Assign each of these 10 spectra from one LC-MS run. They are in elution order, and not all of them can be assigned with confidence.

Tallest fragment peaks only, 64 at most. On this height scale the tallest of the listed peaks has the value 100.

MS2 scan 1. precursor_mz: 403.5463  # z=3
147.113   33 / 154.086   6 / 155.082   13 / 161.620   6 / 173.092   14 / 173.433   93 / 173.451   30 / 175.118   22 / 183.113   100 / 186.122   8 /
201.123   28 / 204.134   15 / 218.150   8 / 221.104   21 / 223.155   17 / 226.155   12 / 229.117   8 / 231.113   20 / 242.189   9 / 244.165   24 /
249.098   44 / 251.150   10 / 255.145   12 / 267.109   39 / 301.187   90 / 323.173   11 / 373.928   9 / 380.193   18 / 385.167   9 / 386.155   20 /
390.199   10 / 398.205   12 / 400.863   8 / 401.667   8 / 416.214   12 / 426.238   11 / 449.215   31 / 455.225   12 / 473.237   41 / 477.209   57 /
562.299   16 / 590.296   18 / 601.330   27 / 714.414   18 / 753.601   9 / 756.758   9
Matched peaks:
- 147.113: y1
- 244.165: y2
- 301.187: y3
- 416.214: y4
- 473.237: y5
- 601.330: y6
- 714.414: y7
- 426.238: y8++
- 229.117: b2
- 226.155: y2-H2O
- 398.205: y4-H2O
- 477.209: b4-H2O
- 590.296: b5-H2O
- 201.123: a2
- 380.193: internal EHI
Candidates, best first:
1. EVEHIKGN[Deamidated]GPK (prob. 99%)
Modified residues: deamidation on N8; Organism: Clostridioides difficile

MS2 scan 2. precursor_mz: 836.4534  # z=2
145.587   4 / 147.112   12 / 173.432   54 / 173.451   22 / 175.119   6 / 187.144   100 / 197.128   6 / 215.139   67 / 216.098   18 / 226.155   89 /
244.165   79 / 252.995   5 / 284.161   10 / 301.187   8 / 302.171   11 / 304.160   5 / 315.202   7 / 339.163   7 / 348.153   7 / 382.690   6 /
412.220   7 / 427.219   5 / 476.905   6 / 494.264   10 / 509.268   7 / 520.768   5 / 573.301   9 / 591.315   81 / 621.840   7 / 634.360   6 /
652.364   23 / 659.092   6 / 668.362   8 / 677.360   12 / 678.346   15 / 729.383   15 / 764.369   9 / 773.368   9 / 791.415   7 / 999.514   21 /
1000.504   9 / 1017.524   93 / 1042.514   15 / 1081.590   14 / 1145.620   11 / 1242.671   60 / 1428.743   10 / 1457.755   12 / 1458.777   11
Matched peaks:
- 147.112: y1
- 244.165: y2
- 315.202: y3
- 591.315: y5
- 678.346: y6
- 1017.524: y9
- 509.268: y9++
- 1145.620: y10
- 1242.671: y11
- 621.840: y11++
- 1457.755: y13
- 729.383: y13++
- 215.139: b2
- 302.171: b3
- 1081.590: b10
- 1428.743: b13
- 226.155: y2-H2O
- 999.514: y9-H2O
- 1000.504: y9-NH3
- 677.360: y12-NH3++
- 197.128: b2-H2O
- 284.161: b3-H2O
- 412.220: b4-H2O
- 187.144: a2
- 216.098: internal SQ
- 348.153: internal P[Oxidation]YA
- 427.219: internal PELS
- 652.364: internal PKPELS
Candidates, best first:
1. TISQPKPELSP[Oxidation]YAPK (prob. 70%)

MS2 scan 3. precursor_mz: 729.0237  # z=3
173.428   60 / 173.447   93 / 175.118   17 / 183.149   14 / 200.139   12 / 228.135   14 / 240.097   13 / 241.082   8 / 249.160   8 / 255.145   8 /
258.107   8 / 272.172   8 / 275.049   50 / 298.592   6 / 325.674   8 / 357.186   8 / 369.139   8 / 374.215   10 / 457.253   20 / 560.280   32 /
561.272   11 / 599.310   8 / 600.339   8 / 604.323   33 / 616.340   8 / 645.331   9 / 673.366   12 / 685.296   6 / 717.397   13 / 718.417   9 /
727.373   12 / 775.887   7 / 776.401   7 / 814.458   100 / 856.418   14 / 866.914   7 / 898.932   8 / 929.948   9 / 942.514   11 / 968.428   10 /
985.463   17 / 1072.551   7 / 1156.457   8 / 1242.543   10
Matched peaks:
- 175.118: y1
- 272.172: y2
- 457.253: y4
- 604.323: y5
- 717.397: y6
- 814.458: y7
- 1072.551: y9
- 599.310: b5
- 727.373: b6
- 856.418: b7
- 985.463: b8
- 1242.543: b10
- 255.145: y2-NH3
- 968.428: b8-NH3
Candidates, best first:
1. KVNEQQEEQEQ[Deamidated]PLFANPR (prob. 35%)
2. KVNEQQEEQEQPLFANPR via the M+1 peak (prob. 25%)
3. KVNEQQEEQ[Deamidated]EQPLFANPR (prob. 25%)
Deamidation and a 13C precursor both add about 1 Da.
Organism: Clostridioides difficile

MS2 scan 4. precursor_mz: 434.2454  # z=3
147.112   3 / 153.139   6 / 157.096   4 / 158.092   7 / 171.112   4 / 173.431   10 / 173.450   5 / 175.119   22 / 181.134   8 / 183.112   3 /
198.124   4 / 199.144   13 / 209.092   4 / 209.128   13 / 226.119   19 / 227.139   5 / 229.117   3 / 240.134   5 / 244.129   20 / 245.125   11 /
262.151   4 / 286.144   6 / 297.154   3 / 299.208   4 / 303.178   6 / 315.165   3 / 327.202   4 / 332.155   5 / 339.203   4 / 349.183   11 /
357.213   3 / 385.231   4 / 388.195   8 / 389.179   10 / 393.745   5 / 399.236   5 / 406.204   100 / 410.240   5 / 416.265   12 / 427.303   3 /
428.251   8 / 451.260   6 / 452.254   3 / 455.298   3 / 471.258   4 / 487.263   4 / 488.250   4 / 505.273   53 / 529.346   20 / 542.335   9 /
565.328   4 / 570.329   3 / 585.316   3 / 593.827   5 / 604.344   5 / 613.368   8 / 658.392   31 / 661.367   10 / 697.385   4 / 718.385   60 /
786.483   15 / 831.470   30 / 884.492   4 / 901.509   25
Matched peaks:
- 175.119: y1
- 262.151: y2
- 349.183: y3
- 406.204: y4
- 505.273: y5
- 604.344: y6
- 661.367: y7
- 718.385: y8
- 831.470: y9
- 227.139: b2
- 697.385: b7
- 158.092: y1-NH3
- 245.125: y2-NH3
- 332.155: y3-NH3
- 388.195: y4-H2O
- 389.179: y4-NH3
- 487.263: y5-H2O
- 488.250: y5-NH3
- 209.128: b2-H2O
- 452.254: b4-H2O
- 199.144: a2
- 157.096: internal GV
- 171.112: internal LG
- 244.129: internal DK
- 299.208: internal KLG
- 315.165: internal ADK
- 327.202: internal LGGV
- 357.213: internal DKL
- 428.251: internal ADKL
Candidates, best first:
1. [Acetyl]-LADKLGGVVGSSR (prob. 90%)
Modified residues: acetylation on the N-terminus; Organism: Clostridioides difficile

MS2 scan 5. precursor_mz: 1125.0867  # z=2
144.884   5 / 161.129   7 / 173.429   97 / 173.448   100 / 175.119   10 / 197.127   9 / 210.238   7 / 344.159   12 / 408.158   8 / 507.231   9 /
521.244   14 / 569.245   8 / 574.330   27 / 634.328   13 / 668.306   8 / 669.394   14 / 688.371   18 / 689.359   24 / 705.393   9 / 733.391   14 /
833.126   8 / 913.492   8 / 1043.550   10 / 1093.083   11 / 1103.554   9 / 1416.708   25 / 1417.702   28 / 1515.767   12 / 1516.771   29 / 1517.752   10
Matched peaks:
- 175.119: y1
- 574.330: y5
- 688.371: y6
- 1416.708: y13
- 1515.767: y14
- 197.127: b2
- 507.231: b4
- 733.391: b6
- 669.394: b6-CH4SO
- 705.393: a6
- 408.158: internal PYM[Oxidation]
- 521.244: internal PYM[Oxidation]L
- 634.328: internal PYM[Oxidation]LI
- 1417.702: y13 M+1
- 1516.771: y14 M+1
Candidates, best first:
1. VPYM[Oxidation]LIVGEKEVADNNVSVR via the M+1 peak (prob. 85%)
Modified residues: oxidation on M4; Organism: Clostridioides difficile

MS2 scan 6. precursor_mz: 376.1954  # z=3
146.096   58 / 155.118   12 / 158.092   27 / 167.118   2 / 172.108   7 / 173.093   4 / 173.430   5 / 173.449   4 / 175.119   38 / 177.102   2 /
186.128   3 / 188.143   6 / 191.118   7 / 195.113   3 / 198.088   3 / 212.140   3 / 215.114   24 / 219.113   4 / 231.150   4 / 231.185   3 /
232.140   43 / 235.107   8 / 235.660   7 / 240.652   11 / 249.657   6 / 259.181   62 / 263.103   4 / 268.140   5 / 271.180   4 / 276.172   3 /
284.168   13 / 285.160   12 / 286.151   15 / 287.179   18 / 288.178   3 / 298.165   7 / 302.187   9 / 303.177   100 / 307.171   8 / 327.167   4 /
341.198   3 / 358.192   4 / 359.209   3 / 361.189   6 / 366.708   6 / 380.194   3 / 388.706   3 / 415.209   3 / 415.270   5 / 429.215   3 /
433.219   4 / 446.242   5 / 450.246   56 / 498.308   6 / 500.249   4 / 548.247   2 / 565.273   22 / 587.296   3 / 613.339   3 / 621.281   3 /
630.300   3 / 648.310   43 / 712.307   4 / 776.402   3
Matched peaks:
- 175.119: y1
- 232.140: y2
- 303.177: y3
- 450.246: y4
- 565.273: y5
- 712.307: y6
- 287.179: b2
- 415.270: b3
- 158.092: y1-NH3
- 215.114: y2-NH3
- 286.151: y3-NH3
- 433.219: y4-NH3
- 548.247: y5-NH3
- 648.310: y6-CH4SO
- 776.402: y7-CH4SO
- 498.308: b4-CH4SO
- 613.339: b5-CH4SO
- 259.181: a2
- 191.118: internal FA-CO
- 219.113: internal FA
- 235.107: internal DF-CO
- 263.103: internal DF
- 276.172: internal FK
Candidates, best first:
1. [Delta:H(2)C(2)]-IFKM[Oxidation]DFAGR (prob. 90%)
Modified residues: an acetaldehyde adduct on the N-terminus and oxidation on M4; Organism: Clostridioides difficile

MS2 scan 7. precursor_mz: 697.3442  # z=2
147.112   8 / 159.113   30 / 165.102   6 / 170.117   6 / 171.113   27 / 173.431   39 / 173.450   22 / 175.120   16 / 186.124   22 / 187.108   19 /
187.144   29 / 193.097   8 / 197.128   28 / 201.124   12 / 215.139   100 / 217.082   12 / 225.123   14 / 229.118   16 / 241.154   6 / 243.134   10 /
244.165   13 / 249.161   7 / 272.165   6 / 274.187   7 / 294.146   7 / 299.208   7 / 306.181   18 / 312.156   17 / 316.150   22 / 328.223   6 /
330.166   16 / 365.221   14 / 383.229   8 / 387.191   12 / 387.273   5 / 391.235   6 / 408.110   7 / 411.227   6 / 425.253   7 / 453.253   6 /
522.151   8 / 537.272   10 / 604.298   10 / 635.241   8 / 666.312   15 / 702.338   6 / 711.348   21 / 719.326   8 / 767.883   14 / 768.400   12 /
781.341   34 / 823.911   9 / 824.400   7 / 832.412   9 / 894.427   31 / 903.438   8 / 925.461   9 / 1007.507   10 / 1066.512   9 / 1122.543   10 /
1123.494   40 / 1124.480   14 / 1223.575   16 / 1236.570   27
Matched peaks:
- 147.112: y1
- 537.272: y4
- 666.312: y5
- 781.341: y6
- 894.427: y7
- 1007.507: y8
- 1122.543: y9
- 1223.575: y10
- 171.113: b2
- 272.165: b3
- 387.191: b4
- 244.165: a3
Candidates, best first:
1. AVTDLLDEM[Dioxidation]NIK (prob. 85%)
Modified residues: dioxidation on M9; Organism: Clostridioides difficile

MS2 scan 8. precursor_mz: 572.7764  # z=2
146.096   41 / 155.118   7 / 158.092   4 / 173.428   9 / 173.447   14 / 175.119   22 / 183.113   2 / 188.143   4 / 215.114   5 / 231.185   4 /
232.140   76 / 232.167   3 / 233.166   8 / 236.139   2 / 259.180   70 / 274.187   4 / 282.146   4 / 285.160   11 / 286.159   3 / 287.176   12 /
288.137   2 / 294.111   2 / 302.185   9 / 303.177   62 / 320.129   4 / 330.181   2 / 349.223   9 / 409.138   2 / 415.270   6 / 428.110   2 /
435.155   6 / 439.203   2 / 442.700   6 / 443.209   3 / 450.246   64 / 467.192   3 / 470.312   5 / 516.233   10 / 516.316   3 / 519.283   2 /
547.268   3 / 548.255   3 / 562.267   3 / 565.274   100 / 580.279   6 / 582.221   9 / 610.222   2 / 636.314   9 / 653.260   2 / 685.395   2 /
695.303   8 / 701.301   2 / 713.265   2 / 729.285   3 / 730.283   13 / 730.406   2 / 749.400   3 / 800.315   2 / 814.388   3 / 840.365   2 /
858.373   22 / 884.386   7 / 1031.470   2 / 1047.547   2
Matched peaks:
- 175.119: y1
- 450.246: y3
- 565.274: y4
- 1031.470: y8
- 516.233: y8++
- 580.279: b5
- 695.303: b6
- 158.092: y1-NH3
- 547.268: y4-H2O
- 548.255: y4-NH3
- 562.267: b5-H2O
- 467.192: internal HN[Deamidated]VD
Candidates, best first:
1. IHN[Deamidated]VDDM[Oxidation]KR (prob. 70%)

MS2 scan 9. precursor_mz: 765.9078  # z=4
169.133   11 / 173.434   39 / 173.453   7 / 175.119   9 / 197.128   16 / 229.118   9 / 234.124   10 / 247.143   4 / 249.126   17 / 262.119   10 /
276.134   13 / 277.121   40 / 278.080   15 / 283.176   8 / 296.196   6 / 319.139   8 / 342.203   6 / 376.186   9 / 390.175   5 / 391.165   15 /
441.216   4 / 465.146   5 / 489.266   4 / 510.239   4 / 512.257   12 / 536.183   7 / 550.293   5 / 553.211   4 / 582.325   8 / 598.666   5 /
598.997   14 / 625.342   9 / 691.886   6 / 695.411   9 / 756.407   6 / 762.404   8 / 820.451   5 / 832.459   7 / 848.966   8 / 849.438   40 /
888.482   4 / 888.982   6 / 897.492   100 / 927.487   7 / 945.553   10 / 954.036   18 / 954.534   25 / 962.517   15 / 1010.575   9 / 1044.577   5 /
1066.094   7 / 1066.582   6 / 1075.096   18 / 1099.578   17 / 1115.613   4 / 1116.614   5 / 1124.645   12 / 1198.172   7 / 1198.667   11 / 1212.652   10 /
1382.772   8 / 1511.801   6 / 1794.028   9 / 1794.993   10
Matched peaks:
- 175.119: y1
- 441.216: y3
- 512.257: y4
- 625.342: y5
- 762.404: y6
- 849.438: y7
- 962.517: y8
- 1099.578: y9
- 550.293: y9++
- 1212.652: y10
- 1382.772: y12
- 691.886: y12++
- 1511.801: y13
- 756.407: y13++
- 820.451: y14++
- 848.966: y15++
- 897.492: y16++
- 598.666: y16+++
- 954.036: y17++
- 1010.575: y18++
- 1075.096: y19++
- 1124.645: y20++
- 1198.172: y21++
- 277.121: b2
- 391.165: b3
- 888.482: y16-H2O++
- 888.982: y16-NH3++
- 1066.094: y19-H2O++
- 1066.582: y19-NH3++
- 1115.613: y20-H2O++
- 249.126: a2
- 229.118: internal VE
- 234.124: internal NF-CO
- 247.143: internal FV
- 262.119: internal NF
- 276.134: internal FGA
- 278.080: internal M[Dioxidation]N
- 283.176: internal PGK
- 319.139: internal NFG
- 342.203: internal VEI
- 376.186: internal FVE
- 390.175: internal NFGA
- 582.325: internal PGKEGL
- 954.534: y17++ M+1
- 1198.667: y21++ M+1
Candidates, best first:
1. IM[Dioxidation]NFGAFVEILPGKEGLLHISHIAHER (prob. 85%)
Modified residues: dioxidation on M2; Organism: Clostridioides difficile

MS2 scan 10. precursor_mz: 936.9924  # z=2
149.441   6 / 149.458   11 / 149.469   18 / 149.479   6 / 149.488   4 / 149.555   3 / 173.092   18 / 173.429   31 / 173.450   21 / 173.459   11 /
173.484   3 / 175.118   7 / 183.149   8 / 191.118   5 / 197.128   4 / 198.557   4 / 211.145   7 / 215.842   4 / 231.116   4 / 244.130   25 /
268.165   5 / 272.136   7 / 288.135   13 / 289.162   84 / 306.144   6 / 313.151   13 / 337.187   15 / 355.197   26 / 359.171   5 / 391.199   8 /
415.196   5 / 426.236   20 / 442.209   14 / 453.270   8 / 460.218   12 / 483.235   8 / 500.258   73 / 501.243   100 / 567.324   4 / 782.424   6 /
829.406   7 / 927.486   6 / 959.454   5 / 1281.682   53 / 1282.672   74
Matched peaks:
- 175.118: y1
- 289.162: y2
- 501.243: y4
- 959.454: y8
- 1282.672: y11
- 173.092: b2
- 244.130: b3
- 391.199: b4
- 272.136: y2-NH3
- 483.235: y4-H2O
- 460.218: b5-H2O
- 183.149: internal IP-CO
- 211.145: internal IP
- 288.135: internal AFS-H2O
- 306.144: internal AFS
- 453.270: internal PILE
Candidates, best first:
1. TAAFSIPILETIDPN[Deamidated]NR (prob. 95%)
Modified residues: deamidation on N15; Organism: Clostridioides difficile

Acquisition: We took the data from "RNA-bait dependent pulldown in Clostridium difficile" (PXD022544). Origin (species): Clostridioides difficile 630. Bait RNAs coupled to adaptor-biotin streptavidin Dynabeads M-270; lysate applied, washed, eluted with LDS sample buffer; LC-MS/MS on Orbitrap Fusion. Conditions of this sample: strain: 630; material: cell lysate; extract: RNA-bait pull-down eluate (streptavidin beads). enzyme=trypsin. Instrument: Orbitrap Fusion; fragmentation: HCD.